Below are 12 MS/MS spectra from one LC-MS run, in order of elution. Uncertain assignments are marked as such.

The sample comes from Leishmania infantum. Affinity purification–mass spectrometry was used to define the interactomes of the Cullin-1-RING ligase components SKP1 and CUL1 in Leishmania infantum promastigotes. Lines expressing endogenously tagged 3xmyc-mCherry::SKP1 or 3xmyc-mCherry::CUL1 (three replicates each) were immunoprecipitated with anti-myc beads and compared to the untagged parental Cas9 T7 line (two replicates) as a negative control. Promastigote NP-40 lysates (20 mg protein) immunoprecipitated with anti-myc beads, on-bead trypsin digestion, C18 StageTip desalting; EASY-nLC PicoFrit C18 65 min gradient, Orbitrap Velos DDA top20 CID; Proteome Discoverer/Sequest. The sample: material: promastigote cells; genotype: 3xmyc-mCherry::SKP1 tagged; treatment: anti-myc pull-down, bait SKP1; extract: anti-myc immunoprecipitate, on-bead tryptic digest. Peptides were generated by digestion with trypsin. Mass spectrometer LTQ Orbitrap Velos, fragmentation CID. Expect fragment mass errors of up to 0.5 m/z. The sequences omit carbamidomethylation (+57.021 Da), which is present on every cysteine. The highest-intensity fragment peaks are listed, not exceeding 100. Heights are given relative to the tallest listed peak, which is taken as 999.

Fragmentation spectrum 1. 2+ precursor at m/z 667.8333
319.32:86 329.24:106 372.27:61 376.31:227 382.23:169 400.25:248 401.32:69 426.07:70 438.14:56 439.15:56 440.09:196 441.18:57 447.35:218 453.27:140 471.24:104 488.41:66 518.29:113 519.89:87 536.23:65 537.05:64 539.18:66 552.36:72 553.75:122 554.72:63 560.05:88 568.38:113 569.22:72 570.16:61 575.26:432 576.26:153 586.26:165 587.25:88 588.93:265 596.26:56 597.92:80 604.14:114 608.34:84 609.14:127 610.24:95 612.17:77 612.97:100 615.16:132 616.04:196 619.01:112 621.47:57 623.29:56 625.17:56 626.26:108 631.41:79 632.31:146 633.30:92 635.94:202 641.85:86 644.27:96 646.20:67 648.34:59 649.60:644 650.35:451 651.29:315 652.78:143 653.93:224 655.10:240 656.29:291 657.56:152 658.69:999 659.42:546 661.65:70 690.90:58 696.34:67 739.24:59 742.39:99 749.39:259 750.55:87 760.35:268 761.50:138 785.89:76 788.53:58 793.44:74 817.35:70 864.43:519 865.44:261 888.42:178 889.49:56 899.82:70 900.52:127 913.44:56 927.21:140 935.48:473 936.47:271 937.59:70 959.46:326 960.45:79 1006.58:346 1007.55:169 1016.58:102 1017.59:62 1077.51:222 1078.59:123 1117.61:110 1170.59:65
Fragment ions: y3 +TAK = 319.32; y4 +G = 376.31; y5 +A = 447.35; y6 +A = 518.29; y7 +G = 575.26; y9 +SS = 749.39; y10 +D = 864.43; y11 +A = 935.48; y12 +A = 1006.58; y13 +A = 1077.51; y14++ +V = 588.93; b4 = 329.24; b5 +A = 400.25; b6 +A = 471.24; b7 +D = 586.26; b9 +SS = 760.35; b10 +G = 817.35; b11 +A = 888.42; b12 +A = 959.46; b13 +G = 1016.58; b14 +T = 1117.61; b5-H2O = 382.23; b6-H2O = 453.27; b7-H2O = 568.38; b9-H2O = 742.39; b15-H2O = 1170.59; a5 = 372.27; prec-H2O++ = 658.69; b5 isotope = 401.32; y7 isotope = 576.26; y9 isotope = 750.55; b9 isotope = 761.50; y10 isotope = 865.44; b11 isotope = 889.49; y11 isotope = 936.47; b12 isotope = 960.45; y12 isotope = 1007.55; b13 isotope = 1017.59; y13 isotope = 1078.59
Proposed sequence: SAVAAADSSGAAGTAK - near certain
Formula: C53H91N17O23
Intensity explained: 51%
Cleavages seen: 12 of 15
Residues whose order the peaks leave open: S1-A2, A15-K16

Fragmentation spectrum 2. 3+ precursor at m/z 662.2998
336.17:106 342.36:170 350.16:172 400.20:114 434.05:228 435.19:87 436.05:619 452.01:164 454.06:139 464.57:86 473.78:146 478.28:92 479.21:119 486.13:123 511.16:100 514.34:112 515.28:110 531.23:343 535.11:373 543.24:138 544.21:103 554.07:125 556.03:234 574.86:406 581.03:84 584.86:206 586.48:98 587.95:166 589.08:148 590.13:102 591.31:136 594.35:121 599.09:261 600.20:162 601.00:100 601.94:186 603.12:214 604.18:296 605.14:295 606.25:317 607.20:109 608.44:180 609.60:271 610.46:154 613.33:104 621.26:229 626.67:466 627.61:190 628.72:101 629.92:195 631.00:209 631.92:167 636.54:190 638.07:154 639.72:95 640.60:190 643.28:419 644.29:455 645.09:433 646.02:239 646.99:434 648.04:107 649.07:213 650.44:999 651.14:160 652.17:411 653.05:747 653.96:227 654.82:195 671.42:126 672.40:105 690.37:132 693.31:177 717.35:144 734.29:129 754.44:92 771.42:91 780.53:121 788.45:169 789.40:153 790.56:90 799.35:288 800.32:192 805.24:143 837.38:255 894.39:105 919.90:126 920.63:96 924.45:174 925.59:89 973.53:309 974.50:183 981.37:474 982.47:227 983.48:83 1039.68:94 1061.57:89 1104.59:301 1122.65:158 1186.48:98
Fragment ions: y4 = 478.28; y5 +Q = 606.25; y7 +SS = 780.53; y8 +G = 837.38; y9 +S = 924.45; y11 +FD = 1186.48; b5 = 543.24; b7 +GA = 671.42; b8 +Q = 799.35; b9++ +F = 473.78; b10 +D = 1061.57; b10++ = 531.23; b11++ +S = 574.86; b13++ +GS = 646.99; b14++ +S = 690.37; b15++ +Q = 754.44; b18++ +TTE = 919.90; y6 or y13++ = 693.31; y5 isotope = 607.20; b8 isotope = 800.32; y9 isotope = 925.59
Proposed sequence: DREAAGAQFDSGSSQTTEK - near certain
Formula: C79H125N25O35
Intensity explained: 19%
Cleavages seen: 11 of 18
Residues whose order the peaks leave open: D1-A5, G6-A7, T16-E18

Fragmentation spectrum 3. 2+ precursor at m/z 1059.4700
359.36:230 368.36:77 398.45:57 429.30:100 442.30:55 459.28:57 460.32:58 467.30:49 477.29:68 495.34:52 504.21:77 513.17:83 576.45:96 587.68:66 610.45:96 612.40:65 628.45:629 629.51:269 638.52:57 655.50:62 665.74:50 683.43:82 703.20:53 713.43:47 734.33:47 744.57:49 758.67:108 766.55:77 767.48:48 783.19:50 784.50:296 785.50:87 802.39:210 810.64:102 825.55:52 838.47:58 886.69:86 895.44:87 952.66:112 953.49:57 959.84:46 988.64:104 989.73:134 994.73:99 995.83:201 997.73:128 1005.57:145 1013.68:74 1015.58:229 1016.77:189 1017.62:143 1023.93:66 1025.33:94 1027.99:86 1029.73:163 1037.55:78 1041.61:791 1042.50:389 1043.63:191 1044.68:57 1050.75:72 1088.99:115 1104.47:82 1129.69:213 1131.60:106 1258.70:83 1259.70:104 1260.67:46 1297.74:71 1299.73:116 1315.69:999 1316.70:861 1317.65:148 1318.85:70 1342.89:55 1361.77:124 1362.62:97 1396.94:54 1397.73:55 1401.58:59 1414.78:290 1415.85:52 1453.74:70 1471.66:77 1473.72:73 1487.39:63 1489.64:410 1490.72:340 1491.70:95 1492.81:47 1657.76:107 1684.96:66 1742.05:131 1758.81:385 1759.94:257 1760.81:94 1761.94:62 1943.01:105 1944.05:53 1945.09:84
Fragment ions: y3 +PSR = 359.36; y4 +T = 460.32; y6 +PA = 628.45; y8 +EE = 886.69; y10 +DQ = 1129.69; y11 +E = 1258.70; y12 +G = 1315.69; y13 +V = 1414.78; b9 = 802.39; b11 +GE = 988.64; b15 = 1489.64; b17 +PA = 1657.76; b18 +T = 1758.81; b20 +PS = 1943.01; y4-H2O = 442.30; y6-H2O = 610.45; y12-H2O = 1297.74; y13-NH3 = 1397.73; b9-H2O = 784.50; b15-H2O = 1471.66; y6 isotope = 629.51; b9-H2O isotope = 785.50; y12 isotope = 1316.70; y13 isotope = 1415.85; b15 isotope = 1490.72; b18 isotope = 1759.94; b20 isotope = 1944.05
Proposed sequence: GASAEESAVGEDQEEPATPSR at M+1 - near certain
Formula: C84H133N25O39
Intensity explained: 47%
Cleavages seen: 9 of 20
Residues whose order the peaks leave open: G1-A8, D12-Q13, P16-A17, P19-S20

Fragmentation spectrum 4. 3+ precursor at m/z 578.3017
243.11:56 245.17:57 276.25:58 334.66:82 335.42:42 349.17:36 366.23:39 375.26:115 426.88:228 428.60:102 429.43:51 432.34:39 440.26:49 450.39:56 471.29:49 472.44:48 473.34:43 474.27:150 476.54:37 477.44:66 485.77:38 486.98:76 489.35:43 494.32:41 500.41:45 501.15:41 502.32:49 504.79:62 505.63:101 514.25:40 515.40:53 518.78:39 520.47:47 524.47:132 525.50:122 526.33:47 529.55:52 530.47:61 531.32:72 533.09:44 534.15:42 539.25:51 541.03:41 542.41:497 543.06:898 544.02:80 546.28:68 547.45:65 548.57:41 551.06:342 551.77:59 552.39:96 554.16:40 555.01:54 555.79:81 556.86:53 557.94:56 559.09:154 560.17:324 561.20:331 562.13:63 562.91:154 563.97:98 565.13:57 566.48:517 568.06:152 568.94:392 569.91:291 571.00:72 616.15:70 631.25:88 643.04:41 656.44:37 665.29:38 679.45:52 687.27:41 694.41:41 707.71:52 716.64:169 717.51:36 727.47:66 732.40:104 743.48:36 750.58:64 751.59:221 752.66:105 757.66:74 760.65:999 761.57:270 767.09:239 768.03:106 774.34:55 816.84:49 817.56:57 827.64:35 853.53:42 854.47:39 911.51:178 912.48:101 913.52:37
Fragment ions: y4 = 502.32; y5 +E = 631.25; y6 +T = 732.40; y13++ = 760.65; b8 = 853.53; b10++ +FT = 551.06; y13-H2O++ = 751.59; b10-H2O++ = 542.41
Proposed sequence: VLGEKPDNFTEVQQK at M+1 - long shot

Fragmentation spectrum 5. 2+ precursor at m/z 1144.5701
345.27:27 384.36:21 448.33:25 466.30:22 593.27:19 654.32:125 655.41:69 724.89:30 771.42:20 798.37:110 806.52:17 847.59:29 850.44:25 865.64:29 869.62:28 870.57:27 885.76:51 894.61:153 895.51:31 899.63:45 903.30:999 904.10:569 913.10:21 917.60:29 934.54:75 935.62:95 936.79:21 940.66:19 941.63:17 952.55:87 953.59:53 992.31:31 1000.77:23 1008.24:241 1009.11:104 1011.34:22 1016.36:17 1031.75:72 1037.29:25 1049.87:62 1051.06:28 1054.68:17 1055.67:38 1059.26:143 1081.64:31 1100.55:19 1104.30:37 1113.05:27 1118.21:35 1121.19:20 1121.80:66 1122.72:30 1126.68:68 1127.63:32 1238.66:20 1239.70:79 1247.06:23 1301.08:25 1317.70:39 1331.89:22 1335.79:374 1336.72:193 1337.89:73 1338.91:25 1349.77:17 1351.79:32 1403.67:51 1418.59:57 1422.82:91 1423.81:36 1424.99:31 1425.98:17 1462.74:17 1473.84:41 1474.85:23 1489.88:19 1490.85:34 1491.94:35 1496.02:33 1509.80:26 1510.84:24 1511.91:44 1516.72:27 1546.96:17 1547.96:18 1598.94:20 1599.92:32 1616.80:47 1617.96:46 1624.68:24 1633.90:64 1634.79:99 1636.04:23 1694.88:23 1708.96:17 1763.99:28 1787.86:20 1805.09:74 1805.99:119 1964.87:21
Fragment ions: y3 +AVR = 345.27; y6 +PPD = 654.32; y8 +GS = 798.37; y9 +A = 869.62; y10 +A = 940.66; y11 +N(+0.98) = 1055.67; y13 +PS = 1239.70; y19 = 1805.99; y19++ = 903.30; y22++ +TPL = 1059.26; b9 = 865.64; b10 +S = 952.55; b16 = 1490.85; b18 +GS = 1634.79; y19-H2O = 1787.86; y19-H2O++ = 894.61; b5-NH3 = 466.30; b9-H2O = 847.59; b10-H2O = 934.54; b10-NH3 = 935.62; b11-H2O = 1031.75; b16-NH3 = 1473.84; b18-H2O = 1616.80; y6 isotope = 655.41; b10-NH3 isotope = 936.79; b10 isotope = 953.59; b16-NH3 isotope = 1474.85; b16 isotope = 1491.94; b18-H2O isotope = 1617.96
Proposed sequence: GNTPLPPTSSPPSN(+0.98)AAGSPPDAVR - toss-up / GNTPLPPTSSPPSNAAGSPPDAVR at M+1 - long shot
The 1 Da shift has two readings: isotope or deamidation.

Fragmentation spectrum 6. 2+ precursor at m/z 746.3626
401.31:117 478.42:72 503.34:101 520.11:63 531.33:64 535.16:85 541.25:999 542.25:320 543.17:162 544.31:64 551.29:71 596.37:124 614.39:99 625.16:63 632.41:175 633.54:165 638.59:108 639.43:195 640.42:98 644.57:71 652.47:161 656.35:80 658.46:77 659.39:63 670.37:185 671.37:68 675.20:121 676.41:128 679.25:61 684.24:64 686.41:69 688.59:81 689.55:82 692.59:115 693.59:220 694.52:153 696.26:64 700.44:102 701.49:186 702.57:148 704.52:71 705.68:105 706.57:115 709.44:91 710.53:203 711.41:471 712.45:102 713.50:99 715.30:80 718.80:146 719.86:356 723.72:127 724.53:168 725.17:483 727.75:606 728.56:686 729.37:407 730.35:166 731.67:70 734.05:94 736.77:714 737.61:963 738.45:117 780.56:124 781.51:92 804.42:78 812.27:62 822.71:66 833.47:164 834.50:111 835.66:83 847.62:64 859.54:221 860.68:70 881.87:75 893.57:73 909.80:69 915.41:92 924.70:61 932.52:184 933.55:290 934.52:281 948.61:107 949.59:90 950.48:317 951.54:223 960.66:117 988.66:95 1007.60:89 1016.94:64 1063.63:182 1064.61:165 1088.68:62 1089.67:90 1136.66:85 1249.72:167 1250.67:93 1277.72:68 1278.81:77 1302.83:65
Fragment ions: y5 = 541.25; y6 +E = 670.37; y7 +Y = 833.47; y8 +D = 948.61; y9 +D = 1063.63; y11 +TL = 1277.72; y11++ = 639.43; b6 = 658.46; b8 +YE = 950.48; b7-NH3 = 804.42; b8-H2O = 932.52; prec-H2O++ = 736.77; y5 isotope = 542.25; y6 isotope = 671.37; y7 isotope = 834.50; b8 isotope = 951.54
Proposed sequence: VNTLDDYEPPTAR at M+1 - near certain
Formula: C64H99N17O24
Intensity explained: 24%
Cleavages seen: 6 of 12
Residues whose order the peaks leave open: V1-N2, T3-L4, P9-R13

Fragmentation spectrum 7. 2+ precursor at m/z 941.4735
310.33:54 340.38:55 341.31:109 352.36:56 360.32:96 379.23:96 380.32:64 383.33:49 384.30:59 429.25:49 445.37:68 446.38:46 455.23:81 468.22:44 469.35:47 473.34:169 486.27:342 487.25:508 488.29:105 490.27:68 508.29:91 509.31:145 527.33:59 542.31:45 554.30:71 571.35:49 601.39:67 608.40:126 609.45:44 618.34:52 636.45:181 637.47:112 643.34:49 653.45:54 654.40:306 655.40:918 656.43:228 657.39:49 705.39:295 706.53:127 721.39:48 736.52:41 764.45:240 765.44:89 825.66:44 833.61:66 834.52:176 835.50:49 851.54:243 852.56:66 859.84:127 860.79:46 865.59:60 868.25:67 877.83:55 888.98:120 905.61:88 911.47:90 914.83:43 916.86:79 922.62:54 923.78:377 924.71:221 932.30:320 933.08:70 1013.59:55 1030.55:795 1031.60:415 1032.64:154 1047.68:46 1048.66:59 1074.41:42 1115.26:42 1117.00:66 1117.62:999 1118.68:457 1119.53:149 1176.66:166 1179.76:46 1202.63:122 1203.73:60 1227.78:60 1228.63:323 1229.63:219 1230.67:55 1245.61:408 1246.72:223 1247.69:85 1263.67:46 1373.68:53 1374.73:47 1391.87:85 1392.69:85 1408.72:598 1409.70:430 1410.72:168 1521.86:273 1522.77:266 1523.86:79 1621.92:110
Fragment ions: y4 = 490.27; y6 +SQ = 705.39; y9 +PVE = 1030.55; y10 +S = 1117.62; y11 +Q = 1245.61; y12 +Y = 1408.72; y13 +L = 1521.86; y15++ +PV = 859.84; b3 +YPV = 360.32; b4 +L = 473.34; b5 +Y = 636.45; b6 +Q = 764.45; b7 +S = 851.54; b9 +PV = 1047.68; b10 +E = 1176.66; b11 +S = 1263.67; b12 +Q = 1391.87; y5-NH3 = 601.39; y9-NH3 = 1013.59; y11-NH3 = 1228.63; b4-H2O = 455.23; b7-H2O = 833.61; b12-H2O = 1373.68; a4 = 445.37; a5 = 608.40; a6 = 736.52; y7 or b7-NH3 = 834.52; prec-H2O++ = 932.30; y6 isotope = 706.53; b6 isotope = 765.44; b7 isotope = 852.56; y9 isotope = 1031.60; y10 isotope = 1118.68; y11-NH3 isotope = 1229.63; y11 isotope = 1246.72; b12 isotope = 1392.69; y12 isotope = 1409.70; y13 isotope = 1522.77
Proposed sequence: YPVLYQSPVESQSQQK at M+1 - likely / YPVLYQSPVESQ(+0.98)SQQK - long shot / YPVLYQSPVESQSQQ(+0.98)K - long shot / YPVLYQSPVESQSQ(+0.98)QK - long shot
The 1 Da shift has two readings: isotope or deamidation.

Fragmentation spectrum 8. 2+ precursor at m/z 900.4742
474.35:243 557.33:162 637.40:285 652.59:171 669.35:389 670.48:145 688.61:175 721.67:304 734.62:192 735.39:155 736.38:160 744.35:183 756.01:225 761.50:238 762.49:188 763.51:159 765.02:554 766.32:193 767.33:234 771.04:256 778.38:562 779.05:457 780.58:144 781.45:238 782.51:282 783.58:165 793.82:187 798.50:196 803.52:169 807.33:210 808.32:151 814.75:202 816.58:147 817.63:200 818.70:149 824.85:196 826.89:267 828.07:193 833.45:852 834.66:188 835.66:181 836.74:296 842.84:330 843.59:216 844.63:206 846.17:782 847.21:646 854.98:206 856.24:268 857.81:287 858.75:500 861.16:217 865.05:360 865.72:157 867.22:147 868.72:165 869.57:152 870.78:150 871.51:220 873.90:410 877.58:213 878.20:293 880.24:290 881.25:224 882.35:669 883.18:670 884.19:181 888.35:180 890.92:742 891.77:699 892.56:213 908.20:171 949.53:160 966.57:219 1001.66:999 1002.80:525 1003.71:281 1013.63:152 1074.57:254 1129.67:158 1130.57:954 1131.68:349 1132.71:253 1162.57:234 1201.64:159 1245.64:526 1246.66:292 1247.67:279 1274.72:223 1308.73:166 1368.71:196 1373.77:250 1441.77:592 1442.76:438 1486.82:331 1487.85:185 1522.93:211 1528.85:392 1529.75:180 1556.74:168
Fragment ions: y4 = 474.35; y5 +Y = 637.40; y6 +V = 736.38; y7 +P = 833.45; y9 +PA = 1001.66; y10 +E = 1130.57; y11 +D = 1245.64; y12 +Q = 1373.77; y13 +L = 1486.82; b6 = 669.35; b7 +E = 798.50; b9 +PA = 966.57; b11 +PV = 1162.57; b7-NH3 = 781.45; prec-H2O++ = 890.92; b6 isotope = 670.48; y9 isotope = 1002.80; y10 isotope = 1131.68; y11 isotope = 1246.66; y13 isotope = 1487.85
Proposed sequence: QLALQDEPAPVYNVNK at M+1 - near certain
Formula: C80H127N21O26
Intensity explained: 28%
Cleavages seen: 9 of 15
Residues whose order the peaks leave open: Q1-A3, P8-A9, N13-K16

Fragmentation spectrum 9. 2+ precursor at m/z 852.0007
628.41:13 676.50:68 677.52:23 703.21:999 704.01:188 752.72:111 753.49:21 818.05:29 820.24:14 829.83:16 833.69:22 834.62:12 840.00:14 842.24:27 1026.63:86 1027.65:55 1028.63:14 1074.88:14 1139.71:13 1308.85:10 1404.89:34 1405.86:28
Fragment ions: y6 = 628.41; y10 = 1026.63; y14 = 1404.89; y14++ = 703.21; y15++ +V = 752.72; b7 = 676.50; b7 isotope = 677.52; y10 isotope = 1027.65; y14 isotope = 1405.86
Proposed sequence: VVVPPALPLSTPATSPR at M+1 - very likely
Formula: C78H132N20O22
Intensity explained: 78%
Cleavages seen: 4 of 16
Residues whose order the peaks leave open: P4-L7, P8-T11, P12-R17

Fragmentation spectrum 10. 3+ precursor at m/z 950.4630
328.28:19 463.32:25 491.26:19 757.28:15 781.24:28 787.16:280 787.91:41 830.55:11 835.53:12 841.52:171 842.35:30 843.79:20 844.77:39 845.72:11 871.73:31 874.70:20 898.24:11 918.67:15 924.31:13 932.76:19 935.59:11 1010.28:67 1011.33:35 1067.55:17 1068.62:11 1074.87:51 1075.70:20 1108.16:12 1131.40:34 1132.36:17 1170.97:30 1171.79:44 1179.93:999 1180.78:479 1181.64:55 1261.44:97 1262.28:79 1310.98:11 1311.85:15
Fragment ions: y18++ = 871.73; y20++ +NY = 1010.28; y21++ +E = 1074.87; y22++ +L = 1131.40; y23++ +P = 1179.93; y23+++ = 787.16; y24++ +Y = 1261.44; y24+++ = 841.52; y23-H2O++ = 1170.97
Proposed sequence: LDVYPLENYTQTSVDVSN(+0.98)GHAGVAGNK - toss-up / LDVYPLEN(+0.98)YTQTSVDVSNGHAGVAGNK - long shot / LDVYPLENYTQ(+0.98)TSVDVSNGHAGVAGNK - long shot / LDVYPLENYTQTSVDVSNGHAGVAGN(+0.98)K - long shot
The doubt is over which residue is modified.

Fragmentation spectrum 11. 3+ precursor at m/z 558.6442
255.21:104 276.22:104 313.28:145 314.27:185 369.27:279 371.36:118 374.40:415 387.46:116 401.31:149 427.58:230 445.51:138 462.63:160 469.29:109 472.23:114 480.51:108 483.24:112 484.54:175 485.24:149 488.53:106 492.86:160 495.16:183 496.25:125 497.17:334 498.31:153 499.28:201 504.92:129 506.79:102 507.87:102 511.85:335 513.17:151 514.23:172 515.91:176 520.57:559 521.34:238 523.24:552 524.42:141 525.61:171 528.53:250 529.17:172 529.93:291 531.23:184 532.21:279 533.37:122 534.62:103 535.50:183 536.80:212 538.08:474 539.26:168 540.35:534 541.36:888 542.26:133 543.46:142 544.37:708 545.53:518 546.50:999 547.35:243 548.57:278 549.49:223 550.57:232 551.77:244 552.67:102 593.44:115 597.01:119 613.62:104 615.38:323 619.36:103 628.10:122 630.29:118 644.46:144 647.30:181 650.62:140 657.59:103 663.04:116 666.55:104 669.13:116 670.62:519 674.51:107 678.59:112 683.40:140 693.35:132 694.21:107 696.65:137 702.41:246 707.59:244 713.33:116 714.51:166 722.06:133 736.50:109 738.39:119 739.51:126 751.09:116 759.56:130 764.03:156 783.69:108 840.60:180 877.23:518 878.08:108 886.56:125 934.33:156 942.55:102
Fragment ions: y3 +LNK = 374.40; y5 +GL = 544.37; y6 +A = 615.38; y11++ = 515.91; b11++ = 529.93; b14++ +AGL = 650.62; b16++ +LN = 764.03; y10++ or b10++ = 480.51; y7 or b7 = 714.51
Proposed sequence: ADTLELASASVAGLLNK at M+1 - toss-up

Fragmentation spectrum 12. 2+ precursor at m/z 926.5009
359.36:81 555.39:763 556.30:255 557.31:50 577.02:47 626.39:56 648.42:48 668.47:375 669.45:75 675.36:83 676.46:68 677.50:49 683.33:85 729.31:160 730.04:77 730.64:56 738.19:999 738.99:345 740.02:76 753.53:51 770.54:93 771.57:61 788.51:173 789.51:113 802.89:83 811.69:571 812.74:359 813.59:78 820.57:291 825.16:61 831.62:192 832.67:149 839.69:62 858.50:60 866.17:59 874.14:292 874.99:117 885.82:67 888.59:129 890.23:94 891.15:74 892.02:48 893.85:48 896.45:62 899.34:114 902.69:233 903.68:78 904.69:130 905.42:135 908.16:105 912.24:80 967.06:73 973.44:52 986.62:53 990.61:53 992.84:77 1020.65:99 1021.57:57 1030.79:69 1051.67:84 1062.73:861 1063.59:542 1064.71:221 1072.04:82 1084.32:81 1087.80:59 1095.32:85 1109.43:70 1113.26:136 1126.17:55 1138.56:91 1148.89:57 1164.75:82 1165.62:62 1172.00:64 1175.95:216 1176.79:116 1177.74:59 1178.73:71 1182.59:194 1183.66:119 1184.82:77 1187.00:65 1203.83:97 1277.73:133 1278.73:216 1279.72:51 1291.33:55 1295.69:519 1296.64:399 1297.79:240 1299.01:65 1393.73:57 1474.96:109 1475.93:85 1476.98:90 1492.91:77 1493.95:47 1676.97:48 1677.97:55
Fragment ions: y3 +AIR = 359.36; y5 +PV = 555.39; y6 +L = 668.47; y7 +Y = 831.62; y8 +A = 902.69; y9 +C = 1062.73; y10 +L = 1175.95; y13 +PTT = 1474.96; y13++ = 738.19; y14++ +F = 811.69; b6 = 675.36; b7 +L = 788.51; b10 +CAY = 1182.59; b11 +L = 1295.69; b7-H2O = 770.54; b10-H2O = 1164.75; b11-H2O = 1277.73; y6 isotope = 669.45; b7 isotope = 789.51; y8 isotope = 903.68; y9 isotope = 1063.59; b10-H2O isotope = 1165.62; y10 isotope = 1176.79; b10 isotope = 1183.66; b11 isotope = 1296.64; y13 isotope = 1475.93
Proposed sequence: LDFPTTLCAYLPVAIR at M+2 - near certain
Formula: C86H136N20O23S
Intensity explained: 50%
Cleavages seen: 9 of 15
Residues whose order the peaks leave open: L1-D2, P4-T6, P12-V13, A14-R16